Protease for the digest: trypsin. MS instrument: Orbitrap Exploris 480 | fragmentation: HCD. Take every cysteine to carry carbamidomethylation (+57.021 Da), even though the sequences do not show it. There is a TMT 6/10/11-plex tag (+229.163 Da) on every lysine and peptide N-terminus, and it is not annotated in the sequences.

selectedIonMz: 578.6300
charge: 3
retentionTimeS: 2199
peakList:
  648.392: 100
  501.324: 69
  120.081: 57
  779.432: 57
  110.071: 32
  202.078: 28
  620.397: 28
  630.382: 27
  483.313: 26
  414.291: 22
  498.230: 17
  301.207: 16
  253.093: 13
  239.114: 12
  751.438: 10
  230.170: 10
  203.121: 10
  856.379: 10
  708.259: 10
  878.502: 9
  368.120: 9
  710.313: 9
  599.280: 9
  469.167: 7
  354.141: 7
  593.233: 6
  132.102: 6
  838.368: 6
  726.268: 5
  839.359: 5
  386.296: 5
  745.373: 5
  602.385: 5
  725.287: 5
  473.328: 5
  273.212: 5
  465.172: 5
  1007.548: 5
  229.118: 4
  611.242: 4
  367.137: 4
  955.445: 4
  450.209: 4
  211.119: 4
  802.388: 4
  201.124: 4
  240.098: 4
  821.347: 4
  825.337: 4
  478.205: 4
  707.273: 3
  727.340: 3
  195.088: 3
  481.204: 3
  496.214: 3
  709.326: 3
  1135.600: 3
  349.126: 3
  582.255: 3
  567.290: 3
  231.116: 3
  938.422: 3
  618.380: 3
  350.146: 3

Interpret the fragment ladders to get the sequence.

Neutral precursor mass: 1732.868 Da, from m/z 578.6300 at charge 3+.

Starting from water plus a proton (19.018), the y series reads from the C-terminus:
y1 132.102: +113.084 = L/I
y? 498.230: +366.128 = an unread stretch
y? 599.280: +101.050 = T
y? 727.340: +128.060 = Q
y? 856.379: +129.039 = a mass that would fit E
y? 955.445: +99.066 = V
Subtracting the last y ion from MH+: 778.43 = an unread stretch

The b series goes from the N-terminus, and its starting value is a proton (1.007):
b1 301.207: +300.200 = A with the terminal +229.16
b2 414.291: +113.084 = L/I
b3 501.324: +87.033 = S
b4 648.392: +147.068 = F
b5 779.432: +131.040 = M
b6 878.502: +99.070 = V
b7 1007.548: +129.046 = a mass that would fit E
b8 1135.600: +128.052 = Q

Result: ALSFMV{129.046}QT{366.128}L, incomplete where a mass is shown. L is written for L/I.

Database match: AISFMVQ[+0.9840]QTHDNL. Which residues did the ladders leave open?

Q[+0.9840] weighs 129.043, for the gap of 129.046.
HDN weighs 366.129, for the gap of 366.128.
Whole peptide: calculated 1732.866 Da, measured 1732.868.

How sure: 99%
Explained peaks:
| m/z | ion |
|---|---|
| 110.071 | H immonium |
| 120.081 | F immonium |
| 132.102 | y1 |
| 201.124 | int(IS) |
| 203.121 | int(MV-CO) |
| 211.119 | int(TH-CO) |
| 229.118 | y2-NH3 |
| 230.170 | cleaved tag |
| 231.116 | int(MV) |
| 239.114 | int(TH) |
| 253.093 | int(HD) |
| 273.212 | a1 |
| 301.207 | b1 |
| 354.141 | int(THD) |
| 367.137 | int(HDN) |
| 386.296 | a2 |
| 414.291 | b2 |
| 473.328 | a3 |
| 481.204 | y4-NH3 |
| 483.313 | b3-H2O |
| 496.214 | int(Q[+0.9840]QTH) |
| 498.230 | y4 |
| 501.324 | b3 |
| 582.255 | y5-NH3 |
| 599.280 | y5 |
| 620.397 | a4 |
| 630.382 | b4-H2O |
| 648.392 | b4 |
| 709.326 | y6-H2O |
| 710.313 | y6-NH3 |
| 727.340 | y6 |
| 751.438 | a5 |
| 779.432 | b5 |
| 838.368 | y7-H2O |
| 839.359 | y7-NH3 |
| 856.379 | y7 |
| 878.502 | b6 |
| 938.422 | y8-NH3 |
| 955.445 | y8 |
| 1007.548 | b7 |
| 1135.600 | b8 |